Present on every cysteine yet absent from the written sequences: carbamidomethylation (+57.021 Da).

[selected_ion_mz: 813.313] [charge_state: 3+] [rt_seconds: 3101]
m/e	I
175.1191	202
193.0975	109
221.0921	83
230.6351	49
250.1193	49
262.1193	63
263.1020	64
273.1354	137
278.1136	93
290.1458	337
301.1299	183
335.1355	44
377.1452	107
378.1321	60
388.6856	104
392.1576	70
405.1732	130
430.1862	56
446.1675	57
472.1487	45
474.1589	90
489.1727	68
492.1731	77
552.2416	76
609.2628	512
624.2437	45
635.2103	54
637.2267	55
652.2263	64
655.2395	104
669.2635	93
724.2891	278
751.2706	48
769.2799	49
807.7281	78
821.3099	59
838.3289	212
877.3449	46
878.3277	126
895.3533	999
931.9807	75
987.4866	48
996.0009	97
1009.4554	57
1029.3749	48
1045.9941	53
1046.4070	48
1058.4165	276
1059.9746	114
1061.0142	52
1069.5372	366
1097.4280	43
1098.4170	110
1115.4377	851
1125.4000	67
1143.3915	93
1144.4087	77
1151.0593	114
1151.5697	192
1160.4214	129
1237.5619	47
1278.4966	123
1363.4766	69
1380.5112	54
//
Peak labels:
175.1191	y1 +R
290.1458	y2 +D
405.1732	y3 +D
552.2416	y4 +F
609.2628	y5 +G
724.2891	y6 +D
838.3289	y7 +N
895.3533	y8 +G
1058.4165	y9 +Y
1115.4377	y10 +G
1278.4966	y11 +Y
262.1193	b3 +GGF
377.1452	b4 +D
492.1731	b5 +D
655.2395	b6 +Y
769.2799	b8 +GG
1160.4214	b11 +YNN
1380.5112	b13 +YG
821.3099	y7-NH3
877.3449	y8-H2O
878.3277	y8-NH3
1097.4280	y10-H2O
1098.4170	y10-NH3
474.1589	b5-H2O
637.2267	b6-H2O
751.2706	b8-H2O
1143.3915	b11-NH3
1363.4766	b13-NH3
193.0975	YG-CO internal
221.0921	YG internal
250.1193	YN-CO internal
263.1020	FD internal
278.1136	YN internal
335.1355	GYN internal
378.1321	FDD internal
392.1576	YNN internal
Peptide matches:
1. GGFDDYGGYNNYGYGNDGFDDR 0.99
Formula: C106H132N28O40 | Share of listed intensity explained: 70% | Backbone bonds with an ion: 16 of 21 | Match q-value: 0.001 | Source protein: Heterogeneous nuclear ribonucleoprotein H3 (HNRNPH3, P31942) | Taxon: Homo sapiens | Measured neutral mass: 2436.917 Da | Stretches of unproven order: G1-F3, Y9-N11

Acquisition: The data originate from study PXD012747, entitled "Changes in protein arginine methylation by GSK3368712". Species: Homo sapiens. Peptides were produced with trypsin as the protease. Fragmentation method: HCD.